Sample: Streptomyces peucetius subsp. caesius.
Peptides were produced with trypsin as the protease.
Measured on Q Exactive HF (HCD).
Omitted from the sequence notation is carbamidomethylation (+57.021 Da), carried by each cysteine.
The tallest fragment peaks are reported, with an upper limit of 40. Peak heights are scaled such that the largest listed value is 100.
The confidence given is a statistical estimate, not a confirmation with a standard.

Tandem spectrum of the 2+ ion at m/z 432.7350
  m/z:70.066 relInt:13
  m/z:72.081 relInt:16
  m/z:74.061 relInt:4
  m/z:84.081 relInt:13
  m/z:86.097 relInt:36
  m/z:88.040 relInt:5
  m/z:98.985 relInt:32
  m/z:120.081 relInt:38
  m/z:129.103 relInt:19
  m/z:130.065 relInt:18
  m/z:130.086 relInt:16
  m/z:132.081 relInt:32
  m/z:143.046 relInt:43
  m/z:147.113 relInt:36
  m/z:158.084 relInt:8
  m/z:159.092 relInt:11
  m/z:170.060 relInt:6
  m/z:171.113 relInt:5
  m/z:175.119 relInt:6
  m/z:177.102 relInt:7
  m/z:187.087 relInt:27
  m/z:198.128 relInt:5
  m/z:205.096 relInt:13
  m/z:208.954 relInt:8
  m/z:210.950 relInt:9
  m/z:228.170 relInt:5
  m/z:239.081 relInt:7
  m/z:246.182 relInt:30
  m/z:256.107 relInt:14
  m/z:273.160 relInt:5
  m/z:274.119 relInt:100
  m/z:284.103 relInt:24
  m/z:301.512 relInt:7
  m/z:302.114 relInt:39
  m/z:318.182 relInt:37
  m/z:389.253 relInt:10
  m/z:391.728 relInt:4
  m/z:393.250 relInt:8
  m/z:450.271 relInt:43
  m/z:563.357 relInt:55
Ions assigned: 274.119 (a2+) | 563.357 (y5+) | 450.271 (y4+) | 302.114 (b2+) | 120.081 (imm(F)) | 318.182 (internal LGF) | 147.113 (y1+) | 86.097 (imm(L/I)) | 246.182 (y2+) | 284.103 (b2-H2O+) | 129.103 (y1-H2O+) | 72.081 (imm(V)) | 130.086 (y1-NH3+) | 84.081 (imm(K-NH3)) | 205.096 (internal GF) | 159.092 (imm(W)) | 393.250 (y3+) | 177.102 (internal GF-CO) | 171.113 (internal LG) | 228.170 (y2-H2O+) | 88.040 (a1+)
Top candidate: DWLGFVK
Conf.: 0.99
Formula: C43H61N9O10 | Matched intensity: 68% | Backbone bonds with an ion: 5 of 6 | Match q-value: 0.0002 | Source protein: RelA/SpoT family protein (OGH68_06210, A0ABY6I529) | Species: Streptomyces peucetius | Order not fixed by the main ion series: D1-W2